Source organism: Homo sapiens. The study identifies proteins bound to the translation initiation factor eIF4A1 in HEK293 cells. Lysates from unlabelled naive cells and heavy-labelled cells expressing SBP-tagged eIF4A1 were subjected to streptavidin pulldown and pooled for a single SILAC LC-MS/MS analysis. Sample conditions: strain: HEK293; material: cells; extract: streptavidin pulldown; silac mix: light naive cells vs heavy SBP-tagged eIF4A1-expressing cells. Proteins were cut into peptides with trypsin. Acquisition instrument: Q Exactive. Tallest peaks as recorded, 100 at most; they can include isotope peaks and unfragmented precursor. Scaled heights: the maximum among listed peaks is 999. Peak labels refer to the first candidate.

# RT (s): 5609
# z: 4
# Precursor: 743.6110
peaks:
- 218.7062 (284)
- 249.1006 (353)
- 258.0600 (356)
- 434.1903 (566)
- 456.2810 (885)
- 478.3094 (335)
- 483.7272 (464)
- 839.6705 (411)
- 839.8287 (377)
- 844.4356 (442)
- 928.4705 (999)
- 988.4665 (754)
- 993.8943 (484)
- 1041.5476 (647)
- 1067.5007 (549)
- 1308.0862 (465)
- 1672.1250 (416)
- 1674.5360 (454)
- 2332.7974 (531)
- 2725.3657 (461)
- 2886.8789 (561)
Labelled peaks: 434.1903 [b8++], 456.2810 [y4], 483.7272 [b9++], 988.4665 [y9]
Best match: GHSHFVSDVVISSDGQFALSGSWDGTLR[Label:13C(6)15N(4)]
Reliability: 60%
Could also be: something unlisted [40%]
Observed mass: 2970.415 Da